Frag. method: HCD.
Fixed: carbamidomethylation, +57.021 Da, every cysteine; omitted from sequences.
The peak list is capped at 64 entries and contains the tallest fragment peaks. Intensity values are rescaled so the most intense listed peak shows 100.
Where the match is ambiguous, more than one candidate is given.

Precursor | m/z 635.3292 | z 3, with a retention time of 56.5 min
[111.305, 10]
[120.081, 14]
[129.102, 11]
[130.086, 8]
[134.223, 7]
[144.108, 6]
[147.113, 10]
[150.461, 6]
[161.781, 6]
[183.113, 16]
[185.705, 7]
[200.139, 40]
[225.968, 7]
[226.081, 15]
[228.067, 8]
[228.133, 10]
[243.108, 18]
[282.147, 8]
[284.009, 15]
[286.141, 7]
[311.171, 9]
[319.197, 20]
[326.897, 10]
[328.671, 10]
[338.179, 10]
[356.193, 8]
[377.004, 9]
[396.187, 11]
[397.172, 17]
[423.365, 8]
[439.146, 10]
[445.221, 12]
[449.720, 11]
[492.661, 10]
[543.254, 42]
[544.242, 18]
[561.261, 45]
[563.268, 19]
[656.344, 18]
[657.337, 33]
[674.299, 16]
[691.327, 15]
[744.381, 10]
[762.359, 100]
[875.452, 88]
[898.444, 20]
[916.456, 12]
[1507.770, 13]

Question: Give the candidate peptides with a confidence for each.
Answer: {"QVADFLQNILAQEDTAK": "almost certain"}

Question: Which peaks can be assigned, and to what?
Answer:
mz,ion
762.359,y_7
875.452,y_8
561.261,b_5
543.254,b_5-H2O
200.139,a_2
657.337,b_6-NH3
898.444,b_8-H2O
319.197,y_3
563.268,y_5
243.108,int(QN)
656.344,b_6-H2O
544.242,b_5-NH3
397.172,b_4-NH3
674.299,y_6-NH3
691.327,y_6
120.081,imm F
916.456,b_8
396.187,b_4-H2O
129.102,y_1-H2O
228.133,b_2
147.113,y_1
356.193,int(LQN)
282.147,b_3-NH3
130.086,y_1-NH3
286.141,int(VAD)